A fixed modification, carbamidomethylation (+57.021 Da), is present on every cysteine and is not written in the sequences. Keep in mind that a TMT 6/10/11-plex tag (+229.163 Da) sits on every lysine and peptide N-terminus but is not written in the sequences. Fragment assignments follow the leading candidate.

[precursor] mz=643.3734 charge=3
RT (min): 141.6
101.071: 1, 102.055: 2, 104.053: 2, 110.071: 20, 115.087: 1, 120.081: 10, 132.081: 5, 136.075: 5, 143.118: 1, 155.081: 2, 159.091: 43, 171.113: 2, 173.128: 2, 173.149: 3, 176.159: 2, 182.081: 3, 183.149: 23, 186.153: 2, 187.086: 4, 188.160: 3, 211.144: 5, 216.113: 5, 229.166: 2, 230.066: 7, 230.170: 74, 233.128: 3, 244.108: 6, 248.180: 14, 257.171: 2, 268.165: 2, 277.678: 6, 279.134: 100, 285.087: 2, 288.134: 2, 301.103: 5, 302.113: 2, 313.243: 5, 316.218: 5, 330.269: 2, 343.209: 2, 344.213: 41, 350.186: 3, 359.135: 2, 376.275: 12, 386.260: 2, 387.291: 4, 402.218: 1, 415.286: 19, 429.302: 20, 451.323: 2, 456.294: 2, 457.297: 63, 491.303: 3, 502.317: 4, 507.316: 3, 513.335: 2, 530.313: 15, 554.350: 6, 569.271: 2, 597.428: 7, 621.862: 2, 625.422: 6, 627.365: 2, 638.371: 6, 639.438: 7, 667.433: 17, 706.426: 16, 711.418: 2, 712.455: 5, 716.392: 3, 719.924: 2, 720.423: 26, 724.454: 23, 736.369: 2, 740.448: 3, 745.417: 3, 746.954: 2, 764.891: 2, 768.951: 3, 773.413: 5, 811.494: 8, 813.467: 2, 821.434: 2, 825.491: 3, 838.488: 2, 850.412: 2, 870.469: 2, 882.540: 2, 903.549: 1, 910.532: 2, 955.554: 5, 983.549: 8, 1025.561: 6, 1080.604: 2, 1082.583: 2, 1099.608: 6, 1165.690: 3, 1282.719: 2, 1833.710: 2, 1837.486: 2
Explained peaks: y(1) 182.08, y(2) 279.13, y(6) 903.55, b(1) 344.21, b(2) 457.30, b(3) 554.35, b(4) 667.43, b(5) 724.45, b(6) 910.53, b(7) 1025.56, b(8) 1082.58, b(9)++ 720.42, b(10)++ 768.95, b(11)++ 825.49, b(9)-H2O++ 711.42, a(1) 316.22, a(2) 429.30, a(4) 639.44, a(6) 882.54, internal LG-CO 143.12, internal LG 171.11, internal LP-CO 183.15, internal LP 211.14, internal GW-CO 216.11, internal GW 244.11, internal PLG 268.17, internal WD 302.11, internal GWD 359.14, internal GK-CO 387.29, internal GK 415.29, internal DGK 530.31, internal PLGWD 569.27, internal GKPI 625.42, internal DGKP 627.37, internal WDGK 716.39, imm(Y) 136.08, imm(W) 159.09, whole tag 230.17
Top candidate: NLPLGWDGKPIPY [0.99]
Chemical formula: C87[13C]8H144N18[15N]2O22
Monoisotopic mass: 1927.0973 Da
Bond coverage: 12 of 12
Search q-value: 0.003
Organism: Mus musculus
Precursor neutral mass: 1927.098 Da

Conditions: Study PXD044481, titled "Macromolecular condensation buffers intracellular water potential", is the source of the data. Sample species: Mus musculus. Conditions of this sample: material: primary lung fibroblasts; tmt channels: control, hypoosmotic, hyperosmotic, low temperature, high temperature (duplicates) mixed in one run. The digest was prepared with trypsin. Recorded with HCD fragmentation (instrument: Q Exactive).